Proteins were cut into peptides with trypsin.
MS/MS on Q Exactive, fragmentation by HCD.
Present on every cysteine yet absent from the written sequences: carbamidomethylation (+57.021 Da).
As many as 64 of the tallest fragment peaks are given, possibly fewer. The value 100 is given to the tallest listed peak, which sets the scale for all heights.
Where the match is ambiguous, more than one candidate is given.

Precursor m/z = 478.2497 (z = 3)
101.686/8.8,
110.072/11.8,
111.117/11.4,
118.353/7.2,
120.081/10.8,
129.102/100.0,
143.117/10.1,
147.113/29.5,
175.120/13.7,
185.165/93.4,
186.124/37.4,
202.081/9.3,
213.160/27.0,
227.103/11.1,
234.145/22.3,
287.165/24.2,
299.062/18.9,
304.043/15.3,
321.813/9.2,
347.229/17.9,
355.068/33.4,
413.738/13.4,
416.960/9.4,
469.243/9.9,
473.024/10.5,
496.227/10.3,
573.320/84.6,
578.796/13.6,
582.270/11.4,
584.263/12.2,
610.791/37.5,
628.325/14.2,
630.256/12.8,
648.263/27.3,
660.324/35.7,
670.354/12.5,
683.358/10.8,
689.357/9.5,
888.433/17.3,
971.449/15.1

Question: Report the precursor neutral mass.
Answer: The neutral mass is 1431.727 Da, from (m/z − 1.00728) × 3.

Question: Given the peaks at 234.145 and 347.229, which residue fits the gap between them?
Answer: A difference of 113.084 is observed; it matches leucine or isoleucine (L/I), residue mass 113.084.

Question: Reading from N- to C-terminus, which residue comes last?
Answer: Residue: lysine (K).

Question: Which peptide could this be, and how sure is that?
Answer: {"IVGKM[Oxidation]EADPELSK": "secure, 99%"}

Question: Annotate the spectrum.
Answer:
129.102,y1-H2O
147.113,y1
185.165,a2
186.124,GK internal
213.160,b2
227.103,PE internal
234.145,y2
287.165,y5^2
347.229,y3
573.320,y5
578.796,y11-CH4SO^2
610.791,y11^2
628.325,y12-CH4SO^2
660.324,y12^2
888.433,y8

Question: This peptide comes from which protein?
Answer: U5 small nuclear ribonucleoprotein 200 kDa helicase (Snrnp200, Q6P4T2), residues 346 to 358.

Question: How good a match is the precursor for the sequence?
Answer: Taking 478.2499 as the calculated m/z, the error equals -0.5 ppm.